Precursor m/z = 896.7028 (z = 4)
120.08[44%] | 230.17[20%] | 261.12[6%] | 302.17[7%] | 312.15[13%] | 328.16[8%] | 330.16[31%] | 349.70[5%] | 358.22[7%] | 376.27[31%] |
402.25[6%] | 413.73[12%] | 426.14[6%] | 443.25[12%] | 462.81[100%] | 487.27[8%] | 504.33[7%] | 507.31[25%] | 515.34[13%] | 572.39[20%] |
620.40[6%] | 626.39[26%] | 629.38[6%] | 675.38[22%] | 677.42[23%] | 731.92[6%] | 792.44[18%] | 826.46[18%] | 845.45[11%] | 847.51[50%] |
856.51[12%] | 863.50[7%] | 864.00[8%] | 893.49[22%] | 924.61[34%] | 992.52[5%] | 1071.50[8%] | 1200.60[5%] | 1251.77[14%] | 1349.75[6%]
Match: (+229.16)-ATINS(+79.97)QFLDEDDAESQK(+229.16)FLTN(+0.98)GLMK(+229.16) (good, 90%)
PTMs: a TMT 6/10/11-plex tag on the N-terminus, phosphorylation on S5, a TMT 6/10/11-plex tag on K17, deamidation on N21 and a TMT 6/10/11-plex tag on K25
Molecular formula: C145[13C]12H251N33[15N]3O54PS
Precursor error: +1.3 ppm
Explained intensity: 44%
Bond coverage: 12 of 24
Protein: Sodium-coupled neutral amino acid transporter 4 isoform X1 (slc38a4, A0AC58J6E0)
Position in protein: 32-56
Measured neutral mass: 3582.782 Da
Order not shown by the fragments: A1-T2, S5-F7, D9-E14, S15-L19
Fragment matches: 376.27 y1; 507.31 y2; 620.40 y3; 677.42 y4; 792.44 y5; 893.49 y6; 863.50 y11++; 1200.60 y17++; 402.25 b2; 515.34 b3; 629.38 b4; 1071.50 b7; 826.46 b6-H3PO4; 312.15 int(LTN(+0.98)-H2O); 330.16 int(LTN(+0.98)); 120.08 immonium F; 230.17 intact tag; 864.00 y11++ isotope

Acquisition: Biological source: Danio rerio. Sample conditions: material: liver; extract: IMAC phosphopeptide enrichment; tmt mix: wild type and elovl6 knockout livers. The digest was prepared with trypsin. Mass spectrometer: Q Exactive Plus. Fragmentation method: HCD.